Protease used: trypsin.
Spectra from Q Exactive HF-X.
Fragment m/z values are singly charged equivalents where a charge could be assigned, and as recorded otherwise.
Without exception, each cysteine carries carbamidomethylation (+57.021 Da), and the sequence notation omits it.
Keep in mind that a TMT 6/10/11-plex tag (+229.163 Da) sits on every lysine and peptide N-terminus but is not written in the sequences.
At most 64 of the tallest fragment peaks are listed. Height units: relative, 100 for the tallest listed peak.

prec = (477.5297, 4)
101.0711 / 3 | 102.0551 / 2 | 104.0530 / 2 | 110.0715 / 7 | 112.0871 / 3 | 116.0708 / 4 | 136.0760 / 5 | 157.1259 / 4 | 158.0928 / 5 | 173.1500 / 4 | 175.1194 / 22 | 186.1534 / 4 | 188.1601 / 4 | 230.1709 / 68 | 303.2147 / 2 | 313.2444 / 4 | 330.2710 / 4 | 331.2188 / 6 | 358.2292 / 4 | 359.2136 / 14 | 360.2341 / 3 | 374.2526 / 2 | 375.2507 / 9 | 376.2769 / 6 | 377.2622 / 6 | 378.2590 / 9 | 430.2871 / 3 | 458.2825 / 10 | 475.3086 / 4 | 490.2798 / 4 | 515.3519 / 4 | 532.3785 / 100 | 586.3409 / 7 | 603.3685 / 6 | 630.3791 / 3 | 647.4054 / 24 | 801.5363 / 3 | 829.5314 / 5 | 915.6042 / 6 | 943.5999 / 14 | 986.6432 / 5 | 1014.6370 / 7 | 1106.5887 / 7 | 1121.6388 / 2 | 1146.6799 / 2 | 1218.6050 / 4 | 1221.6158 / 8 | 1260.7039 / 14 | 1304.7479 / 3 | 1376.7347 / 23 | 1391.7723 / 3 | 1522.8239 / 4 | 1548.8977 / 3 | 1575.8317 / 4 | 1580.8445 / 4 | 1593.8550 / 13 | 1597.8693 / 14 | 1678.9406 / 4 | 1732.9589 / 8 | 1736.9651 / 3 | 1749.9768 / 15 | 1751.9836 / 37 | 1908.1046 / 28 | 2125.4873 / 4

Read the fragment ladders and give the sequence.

Charge 4+ and m/z 477.5297 put the neutral mass of the precursor at 1906.090 Da.

y-ion series, C-terminus onward, starting at 19.018 (water plus a proton):
y1 175.1194: +156.1016 = R
y2 532.3785: +357.2591 = K(+229.16)
y3 647.4054: +115.0269 = D
y? 1548.8977: +901.4923 = a stretch of undetermined residues
Final y -> MH+: 358.20 = E with the terminal +229.16

b ions in order from the N-terminus, measured from a proton (1.007):
b1 359.2136: +358.2063 = E with the terminal +229.16
b2 458.2825: +99.0689 = V
b3 586.3409: +128.0584 = Q
b4 943.5999: +357.2590 = K(+229.16)
b5 1014.6370: +71.0371 = A
b7 1260.7039: +246.0669 = possibly D + M
From the last b ion to the whole peptide (MH+ - H2O): 628.38 = a stretch of undetermined residues

These steps get as far as EVQKA{246.0669}DKR, leaving the gaps open.

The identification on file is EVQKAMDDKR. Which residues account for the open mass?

MD weighs 246.067, for the gap of 246.0669.
Total: 1906.091 Da calculated, 1906.090 Da from the precursor.

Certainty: secure, 99%
Fragment assignments: 101.0711 is Q immonium, 102.0551 is E immonium, 104.0530 is M immonium, 112.0871 is R-NH3 immonium, 158.0928 is y1-NH3, 175.1194 is y1, 230.1709 is intact tag, 331.2188 is a1, 359.2136 is b1, 430.2871 is a2, 458.2825 is b2, 515.3519 is y2-NH3, 532.3785 is y2, 586.3409 is b3, 630.3791 is y3-NH3, 647.4054 is y3, 915.6042 is a4, 943.5999 is b4, 986.6432 is a5, 1014.6370 is b5, 1260.7039 is b7, 1304.7479 is y7-NH3, 1548.8977 is y9